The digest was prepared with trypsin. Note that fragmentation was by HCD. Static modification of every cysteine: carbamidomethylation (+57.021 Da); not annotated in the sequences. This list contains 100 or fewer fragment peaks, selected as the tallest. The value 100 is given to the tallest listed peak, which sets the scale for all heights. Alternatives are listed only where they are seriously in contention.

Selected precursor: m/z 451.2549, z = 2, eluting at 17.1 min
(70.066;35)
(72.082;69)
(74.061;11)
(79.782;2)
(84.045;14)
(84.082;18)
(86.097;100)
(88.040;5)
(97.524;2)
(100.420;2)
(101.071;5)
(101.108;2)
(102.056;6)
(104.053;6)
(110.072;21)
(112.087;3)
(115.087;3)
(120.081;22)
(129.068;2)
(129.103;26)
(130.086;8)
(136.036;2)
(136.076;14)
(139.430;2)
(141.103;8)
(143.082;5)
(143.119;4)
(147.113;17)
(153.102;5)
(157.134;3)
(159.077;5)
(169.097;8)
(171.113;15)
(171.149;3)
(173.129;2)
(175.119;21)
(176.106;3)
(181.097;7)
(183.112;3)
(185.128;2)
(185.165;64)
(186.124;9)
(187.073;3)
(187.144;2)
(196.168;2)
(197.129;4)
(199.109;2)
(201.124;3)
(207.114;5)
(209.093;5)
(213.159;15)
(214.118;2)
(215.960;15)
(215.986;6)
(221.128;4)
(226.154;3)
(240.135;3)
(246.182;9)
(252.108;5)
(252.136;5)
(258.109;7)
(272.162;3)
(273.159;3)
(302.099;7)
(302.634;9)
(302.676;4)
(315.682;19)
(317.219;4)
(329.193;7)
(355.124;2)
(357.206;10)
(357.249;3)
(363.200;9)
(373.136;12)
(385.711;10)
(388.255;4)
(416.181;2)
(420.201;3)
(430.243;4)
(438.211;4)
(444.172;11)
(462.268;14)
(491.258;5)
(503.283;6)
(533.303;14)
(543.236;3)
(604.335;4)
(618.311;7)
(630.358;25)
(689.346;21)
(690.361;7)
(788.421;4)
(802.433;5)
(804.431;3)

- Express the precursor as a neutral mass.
  Using (m/z − 1.00728) × 2, the mass is 900.495 Da.

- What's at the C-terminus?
  Lysine, written K.

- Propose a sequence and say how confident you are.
  VLADDAAVK
Confidence: near certain
Also possible: none found

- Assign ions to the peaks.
  147.113 = y1 | 246.182 = y2 | 317.219 = y3 | 388.255 = y4 | 503.283 = y5 | 618.311 = y6 | 689.346 = y7 | 802.433 = y8 | 213.159 = b2 | 129.103 = y1-18 | 130.086 = y1-17 | 185.165 = a2 | 258.109 = int(DAA) | 302.099 = int(ADD) | 373.136 = int(ADDA) | 72.082 = immonium V | 84.082 = immonium K-17 | 86.097 = immonium L/I | 88.040 = immonium D | 101.108 = immonium K

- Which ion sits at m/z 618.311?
  m/z 618.311 corresponds to y6, i.e. the last 6 residues (DDAAVK), charge 1+.

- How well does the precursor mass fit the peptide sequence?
  Computed m/z 451.2531, giving +4.0 ppm error.